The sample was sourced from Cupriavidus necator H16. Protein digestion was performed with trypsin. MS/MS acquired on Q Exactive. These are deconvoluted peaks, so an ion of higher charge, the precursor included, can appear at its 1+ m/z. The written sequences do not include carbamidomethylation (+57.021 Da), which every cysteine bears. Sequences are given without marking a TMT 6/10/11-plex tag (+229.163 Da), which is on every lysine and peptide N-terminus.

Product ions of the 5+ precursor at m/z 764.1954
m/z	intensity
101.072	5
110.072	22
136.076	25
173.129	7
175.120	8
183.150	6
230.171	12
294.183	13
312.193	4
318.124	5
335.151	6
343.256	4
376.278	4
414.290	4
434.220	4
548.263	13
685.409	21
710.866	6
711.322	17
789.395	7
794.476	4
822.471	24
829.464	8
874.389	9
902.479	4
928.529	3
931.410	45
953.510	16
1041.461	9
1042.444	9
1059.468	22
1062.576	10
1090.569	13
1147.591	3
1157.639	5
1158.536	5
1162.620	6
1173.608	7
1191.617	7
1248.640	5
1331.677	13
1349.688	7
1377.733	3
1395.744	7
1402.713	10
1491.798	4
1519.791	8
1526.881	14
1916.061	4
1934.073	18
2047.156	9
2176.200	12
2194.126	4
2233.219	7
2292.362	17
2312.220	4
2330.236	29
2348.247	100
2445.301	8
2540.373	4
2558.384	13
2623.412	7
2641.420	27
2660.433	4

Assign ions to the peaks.
175.120 is y1 +R, 335.151 is y2 +C, 434.220 is y3 +V, 548.263 is y4 +N, 711.322 is y5 +Y, 874.389 is y6 +Y, 931.410 is y7 +G, 1059.468 is y8 +Q, 1158.536 is y9 +V, 343.256 is b1 +L, 414.290 is b2 +A, 685.409 is b5 +GVD, 822.471 is b6 +H, 953.510 is b7 +M, 1090.569 is b8 +H, 1191.617 is b9 +T, 1248.640 is b10 +G, 1349.688 is b11 +T, 710.866 is b12^2 +A, 1519.791 is b13 +V, 1934.073 is b15 +GK, 2047.156 is b16 +L, 2176.200 is b17 +E, 2233.219 is b18 +G, 2348.247 is b19 +D, 2445.301 is b20 +P, 2558.384 is b21 +L, 318.124 is y2-17, 1042.444 is y8-17, 1173.608 is b9-18, 1331.677 is b11-18, 1402.713 is b12-18, 1916.061 is b15-18, 2330.236 is b19-18, 2540.373 is b21-18, 2641.420 is b22-18, 794.476 is a6, 1062.576 is a8, 1491.798 is a13, 294.183 is int. PLT-18, 312.193 is int. PLT, 101.072 is imm(Q), 110.072 is imm(H), 136.076 is imm(Y), 230.171 is cleaved tag

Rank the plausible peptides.
  LAGVDHMHTGTAVGKLEGDPLTVQGYYNVCR (0.99)